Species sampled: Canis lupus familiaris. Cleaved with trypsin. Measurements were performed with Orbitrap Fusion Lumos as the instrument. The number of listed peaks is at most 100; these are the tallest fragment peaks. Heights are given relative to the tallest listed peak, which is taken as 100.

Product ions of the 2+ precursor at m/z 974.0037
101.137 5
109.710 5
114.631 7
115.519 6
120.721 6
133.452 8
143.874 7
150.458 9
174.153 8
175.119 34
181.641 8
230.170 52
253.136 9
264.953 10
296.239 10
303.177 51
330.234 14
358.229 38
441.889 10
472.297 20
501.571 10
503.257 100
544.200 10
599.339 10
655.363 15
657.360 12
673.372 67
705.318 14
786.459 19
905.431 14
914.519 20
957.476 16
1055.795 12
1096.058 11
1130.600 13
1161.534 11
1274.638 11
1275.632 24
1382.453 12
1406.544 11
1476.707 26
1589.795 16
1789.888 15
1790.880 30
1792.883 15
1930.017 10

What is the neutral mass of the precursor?
Multiplying (m/z − 1.00728) by 2 gives a neutral mass of 1945.993 Da.

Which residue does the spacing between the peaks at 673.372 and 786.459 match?
The two peaks differ by 113.087; this matches leucine or isoleucine (L/I), residue mass 113.084.

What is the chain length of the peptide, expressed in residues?
It contains 15 residues.

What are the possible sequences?
[TMT6plex]-QISN[Deamidated]LQQSISDAEQR, probable

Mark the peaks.
503.257  y4
673.372  b4
230.170  whole tag
303.177  y2
358.229  b1
175.119  y1
1476.707  y13
914.519  b6
786.459  b5
1589.795  y14
655.363  b4-H2O
330.234  a1
905.431  y8
705.318  y6
1274.638  y11
1161.534  y10

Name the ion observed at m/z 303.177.
The ion at m/z 303.177 is y2, corresponding to the last 2 residues (QR), charge 1+.

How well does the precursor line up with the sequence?
+1.1 ppm, based on a calculated m/z of 974.0027.